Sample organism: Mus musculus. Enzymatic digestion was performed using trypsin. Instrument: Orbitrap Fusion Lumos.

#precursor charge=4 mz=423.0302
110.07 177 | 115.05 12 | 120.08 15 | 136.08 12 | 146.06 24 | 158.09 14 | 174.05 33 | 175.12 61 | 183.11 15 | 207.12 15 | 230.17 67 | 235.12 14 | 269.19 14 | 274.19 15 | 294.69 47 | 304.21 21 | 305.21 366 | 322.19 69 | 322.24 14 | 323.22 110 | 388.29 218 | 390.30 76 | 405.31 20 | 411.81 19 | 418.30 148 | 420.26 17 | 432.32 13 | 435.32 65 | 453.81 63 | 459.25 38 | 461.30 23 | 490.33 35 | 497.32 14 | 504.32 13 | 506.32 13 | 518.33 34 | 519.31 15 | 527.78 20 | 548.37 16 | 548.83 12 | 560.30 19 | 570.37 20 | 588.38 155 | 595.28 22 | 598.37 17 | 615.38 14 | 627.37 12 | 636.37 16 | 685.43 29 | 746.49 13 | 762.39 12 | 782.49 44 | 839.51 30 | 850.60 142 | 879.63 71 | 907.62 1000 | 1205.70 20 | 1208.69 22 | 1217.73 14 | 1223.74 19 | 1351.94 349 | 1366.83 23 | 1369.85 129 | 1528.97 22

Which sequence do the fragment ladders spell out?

At charge 4+, a precursor m/z of 423.0302 gives a neutral mass of 1688.092 Da.

y series, read from the C-terminus, starting from water plus a proton (19.018):
y2 588.38: +569.36 = a gap, perhaps H + K(+304.21)
y3 685.43: +97.05 = P
y4 782.49: +97.06 = P
y5 839.51: +57.02 = G
How far from the last y ion to MH+? 849.59 = a gap, perhaps K(+304.21) + L/I, after taking off the terminal +304.21

The b ions, taken from the N-terminus, build up from a proton (1.007):
b1 418.30: +417.29 = L/I with the terminal +304.21
b2 850.60: +432.30 = K(+304.21)
b3 907.62: +57.02 = G

Result: (tmtpro)-LK(tmtpro)GPP(569.36 Da), incomplete where a mass is shown. L is written for L/I.

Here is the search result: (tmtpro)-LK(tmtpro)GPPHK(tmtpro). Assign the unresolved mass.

HK(tmtpro) accounts for the 569.36 gap (calc. 569.361).
Peptide mass: 1688.092 Da (calculated).

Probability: 0.99
Labelled peaks: 110.07 (immonium H), 207.12 (int. PH-CO), 235.12 (int. PH), 294.69 (y2++), 305.21 (intact tag), 390.30 (a1), 418.30 (b1), 420.26 (y5++), 490.33 (int. K(tmtpro)G), 570.37 (y2-H2O), 588.38 (y2), 685.43 (y3), 782.49 (y4), 839.51 (y5), 850.60 (b2), 879.63 (a3), 907.62 (b3)